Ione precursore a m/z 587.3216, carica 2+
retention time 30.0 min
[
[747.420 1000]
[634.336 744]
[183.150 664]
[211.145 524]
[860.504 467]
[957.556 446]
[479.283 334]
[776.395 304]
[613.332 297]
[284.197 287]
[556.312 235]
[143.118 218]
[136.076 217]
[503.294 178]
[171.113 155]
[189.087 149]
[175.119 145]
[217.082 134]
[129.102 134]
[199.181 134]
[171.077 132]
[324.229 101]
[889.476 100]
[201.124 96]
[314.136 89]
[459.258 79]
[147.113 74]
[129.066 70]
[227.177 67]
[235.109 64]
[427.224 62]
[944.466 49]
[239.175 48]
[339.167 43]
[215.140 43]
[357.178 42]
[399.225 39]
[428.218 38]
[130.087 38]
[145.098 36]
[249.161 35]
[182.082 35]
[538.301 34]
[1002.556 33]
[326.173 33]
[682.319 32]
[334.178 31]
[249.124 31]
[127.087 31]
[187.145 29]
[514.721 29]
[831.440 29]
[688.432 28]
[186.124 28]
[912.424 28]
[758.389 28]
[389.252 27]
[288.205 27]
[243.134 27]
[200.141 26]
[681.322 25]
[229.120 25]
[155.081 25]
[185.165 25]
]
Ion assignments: 175.119 y1, 288.205 y2, 389.252 y3, 503.294 y4, 634.336 y5, 747.420 y6, 860.504 y7, 957.556 y8, 479.283 y8²⁺, 217.082 b2, 314.136 b3, 427.224 b4, 189.087 a2, 399.225 a4, 183.150 PL-CO internal, 187.145 TI-CO internal, 199.181 LI-CO internal, 211.145 PL internal, 215.140 TI internal, 227.177 LI internal, 324.229 PLI internal, 326.173 DPL internal
First choice: TDPLIMNTIR
How sure: 0.99
Other candidates: n/a
Elemental formula: C50H88N14O16S; Calculated monoisotopic mass: 1172.6223 Da; Error: +5.4 ppm; Share of listed intensity explained: 62%; Backbone bonds with an ion: 8 of 9; Order not shown by the fragments: T1-D2

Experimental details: Experimental condition: organism: Plasmodium falciparum; strain: NF54; extract: streptavidin pull-down of biotinylated proteins; method: nanoLC-MS/MS Orbitrap Exploris 480 DDA positive mode. The enzyme used for digestion was trypsin. Fragmentation was done with HCD.